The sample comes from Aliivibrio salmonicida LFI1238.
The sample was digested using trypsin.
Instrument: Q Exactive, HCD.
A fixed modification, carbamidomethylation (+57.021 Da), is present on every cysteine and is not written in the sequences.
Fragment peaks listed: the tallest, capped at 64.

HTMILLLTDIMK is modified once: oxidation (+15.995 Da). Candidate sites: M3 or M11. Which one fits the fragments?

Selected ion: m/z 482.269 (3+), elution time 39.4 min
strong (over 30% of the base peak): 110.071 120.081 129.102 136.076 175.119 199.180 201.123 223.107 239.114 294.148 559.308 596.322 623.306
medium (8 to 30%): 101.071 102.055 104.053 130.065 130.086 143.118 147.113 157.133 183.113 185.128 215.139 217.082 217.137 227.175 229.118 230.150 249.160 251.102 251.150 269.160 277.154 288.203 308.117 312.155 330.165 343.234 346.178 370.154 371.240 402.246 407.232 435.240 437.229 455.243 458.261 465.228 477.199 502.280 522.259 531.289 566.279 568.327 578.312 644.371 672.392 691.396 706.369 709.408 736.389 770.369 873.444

The modification sits at M11, so the peptide is HTMILLLTDIM(+15.99)K. Ion(s) y2 at 294.148, b5 at 596.322 and y5 at 623.306: match for M11, no match for M3.

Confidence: secure, 99%
Interpreted peaks:
  104.053 immonium M
  110.071 immonium H
  129.102 y1-H2O
  130.086 y1-NH3
  147.113 y1
  230.150 y2-CH4SO
  239.114 b2
  294.148 y2
  312.155 y5^2
  330.165 int LTD
  343.234 y3-CH4SO
  346.178 int TMI
  370.154 b3
  407.232 y3
  458.261 y4-CH4SO
  465.228 b4-H2O
  477.199 int TDIM(+15.99)
  522.259 y4
  559.308 y5-CH4SO
  568.327 a5
  578.312 b5-H2O
  596.322 b5
  623.306 y5
  672.392 y6-CH4SO
  691.396 b6-H2O
  709.408 b6
  736.389 y6